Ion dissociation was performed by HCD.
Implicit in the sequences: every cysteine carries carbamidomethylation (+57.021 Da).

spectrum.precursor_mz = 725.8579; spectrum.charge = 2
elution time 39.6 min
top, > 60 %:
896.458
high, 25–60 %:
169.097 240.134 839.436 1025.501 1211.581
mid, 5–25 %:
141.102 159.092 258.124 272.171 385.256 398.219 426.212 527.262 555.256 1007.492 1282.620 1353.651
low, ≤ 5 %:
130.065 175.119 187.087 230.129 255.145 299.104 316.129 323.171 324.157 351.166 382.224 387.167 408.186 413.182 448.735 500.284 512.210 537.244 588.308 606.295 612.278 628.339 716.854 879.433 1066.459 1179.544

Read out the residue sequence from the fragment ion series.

The 2+ precursor at m/z 725.8579 corresponds to a neutral mass of 1449.701 Da.

y ladder (C-terminus first), start = water + proton (19.018):
y1 175.119: +156.101 = R
y2 272.171: +97.052 = P
y3 385.256: +113.085 = L/I
y4 500.284: +115.028 = D
y5 628.339: +128.055 = Q
y7 839.436: +211.097 = a gap (could be N + P, in either order)
y8 896.458: +57.022 = G
y9 1025.501: +129.043 = E
y10 1211.581: +186.080 = W
y11 1282.620: +71.039 = A
y12 1353.651: +71.031 = A
Taking the last y ion from MH+ leaves 97.06 = P

From the N-terminus, the b series, with one proton (1.007) as its origin:
b2 169.097: +168.090 = a gap (could be A + P, in either order)
b3 240.134: +71.037 = A
b4 426.212: +186.078 = W
b5 555.256: +129.044 = E
b6 612.278: +57.022 = G
b? 1066.459: +454.181 = unidentified residues
b? 1179.544: +113.085 = L/I
Whole peptide (MH+, less water) minus the last b ion: 253.15 = a gap (could be P + R, in either order)

So far the sequence reads PAAWEG[211.097]QDLPR, with masses in place of the unread parts. Mass does not tell L from I, so L stands for either.

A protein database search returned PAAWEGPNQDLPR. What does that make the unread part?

211.097 Da is PN, whose residues add up to 211.096.
The whole peptide comes to 1449.700 Da, against 1449.701 measured.

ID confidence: secure
What each peak is:
141.102,a2
159.092,imm(W)
169.097,b2
175.119,y1
230.129,int AW-CO
240.134,b3
255.145,y2-NH3
258.124,int AW
272.171,y2
316.129,int WE
385.256,y3
387.167,int AWE
398.219,a4
426.212,b4
448.735,y8^2
500.284,y4
527.262,a5
537.244,b5-H2O
555.256,b5
606.295,y10^2
612.278,b6
628.339,y5
716.854,precursor-H2O^2
839.436,y7
879.433,y8-NH3
896.458,y8
1007.492,y9-H2O
1025.501,y9
1066.459,b10
1179.544,b11
1211.581,y10
1282.620,y11
1353.651,y12